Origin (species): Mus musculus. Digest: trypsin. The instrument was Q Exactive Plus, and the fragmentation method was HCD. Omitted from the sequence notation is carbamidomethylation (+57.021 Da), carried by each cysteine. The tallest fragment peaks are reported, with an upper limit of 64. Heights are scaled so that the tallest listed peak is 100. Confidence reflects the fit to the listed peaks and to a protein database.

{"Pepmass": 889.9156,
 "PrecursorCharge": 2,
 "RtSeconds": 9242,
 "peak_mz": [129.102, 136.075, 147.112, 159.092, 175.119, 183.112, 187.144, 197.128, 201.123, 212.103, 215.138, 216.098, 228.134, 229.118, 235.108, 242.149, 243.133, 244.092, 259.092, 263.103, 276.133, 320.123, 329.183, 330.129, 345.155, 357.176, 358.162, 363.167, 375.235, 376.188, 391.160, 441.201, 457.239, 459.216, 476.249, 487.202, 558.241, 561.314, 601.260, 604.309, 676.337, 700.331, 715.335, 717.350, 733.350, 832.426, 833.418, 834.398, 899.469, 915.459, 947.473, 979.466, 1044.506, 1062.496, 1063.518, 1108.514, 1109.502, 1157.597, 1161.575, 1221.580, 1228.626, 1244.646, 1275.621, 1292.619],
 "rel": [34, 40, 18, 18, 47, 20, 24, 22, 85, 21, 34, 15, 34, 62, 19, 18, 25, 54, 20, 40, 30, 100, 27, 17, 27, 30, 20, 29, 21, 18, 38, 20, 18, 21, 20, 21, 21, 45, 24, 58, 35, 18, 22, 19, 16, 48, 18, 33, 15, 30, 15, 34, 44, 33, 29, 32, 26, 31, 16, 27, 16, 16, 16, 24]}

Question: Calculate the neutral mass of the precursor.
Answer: 1777.817 Da. Working: subtract the proton mass 1.00728 from the m/z, then multiply by 2.

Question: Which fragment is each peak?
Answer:
175.119 → y_1
375.235 → y_3
561.314 → y_4
676.337 → y_5
832.426 → y_7
979.466 → y_8
1108.514 → y_9
1221.580 → y_10
1292.619 → y_11
229.118 → b_2
358.162 → b_3
487.202 → b_4
558.241 → b_5
1044.506 → y_9-CH4SO
1157.597 → y_10-CH4SO
1228.626 → y_11-CH4SO
201.123 → a_2
330.129 → int(EEA)
159.092 → imm W

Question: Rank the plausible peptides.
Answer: {"DLEEALEM(+15.99)GVDWSLR": "99%"}

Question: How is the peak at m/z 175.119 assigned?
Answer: The annotation at m/z 175.119 is y_1, which stands for the last residue (R), charge 1+.